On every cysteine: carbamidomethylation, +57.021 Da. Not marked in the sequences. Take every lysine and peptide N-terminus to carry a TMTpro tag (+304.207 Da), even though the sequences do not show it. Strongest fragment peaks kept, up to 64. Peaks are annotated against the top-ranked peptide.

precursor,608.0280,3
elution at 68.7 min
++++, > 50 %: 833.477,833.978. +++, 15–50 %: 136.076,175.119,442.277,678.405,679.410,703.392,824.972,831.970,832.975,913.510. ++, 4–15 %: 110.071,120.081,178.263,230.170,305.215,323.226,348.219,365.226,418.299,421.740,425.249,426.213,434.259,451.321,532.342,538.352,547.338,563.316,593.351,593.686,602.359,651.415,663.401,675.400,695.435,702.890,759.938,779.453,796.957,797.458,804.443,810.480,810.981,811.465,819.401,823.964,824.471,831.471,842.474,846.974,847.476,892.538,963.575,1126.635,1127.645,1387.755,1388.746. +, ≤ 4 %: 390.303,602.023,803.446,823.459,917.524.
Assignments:
- y1 +R, 175.119
- y4 +PGL, 442.277
- y6 +PR, 695.435
- y6++, 348.219
- y13++, 702.890
- b1 +I, 418.299
- b3 +GG, 532.342
- b4 +F, 679.410
- b5 +Y, 842.474
- b6 +A, 913.510
- b8 +LT, 1127.645
- y4-NH3, 425.249
- y6-NH3, 678.405
- y7-NH3, 779.453
- y8-NH3, 892.538
- y9-NH3, 963.575
- y10-NH3, 1126.635
- y13-NH3, 1387.755
- a1, 390.303
- a4, 651.415
- precursor-H2O+++, 602.023
- imm(F), 120.081
- imm(Y), 136.076
- whole tag, 305.215
- precursor-H2O+++ M+1, 602.359
Peptide call: IGGFYALTPRPGLR, probability 99%
Modifications: only the fixed ones
Monoisotopic mass: 1821.0586 Da
Precursor error: +2.0 ppm
Explained intensity: 36%
Bond coverage: 8 of 13
Neutral mass: 1821.062 Da
Order not shown by the fragments: L7-T8, P9-R10, P11-L13
Further peaks fit a co-eluting peptide: ELQELVQYPVEHPDK, 4+, precursor 608.84. Ions: y1 451.321, b2 547.338, y3 663.401, b3 675.400, b4 804.443, b5 917.524

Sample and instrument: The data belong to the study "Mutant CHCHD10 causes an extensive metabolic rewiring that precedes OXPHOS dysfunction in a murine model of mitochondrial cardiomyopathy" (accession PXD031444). Source organism: Mus musculus. Sample details: material: heart. Proteins were subjected to digestion with trypsin. Precursors were fragmented using HCD; instrument: Orbitrap Fusion Lumos.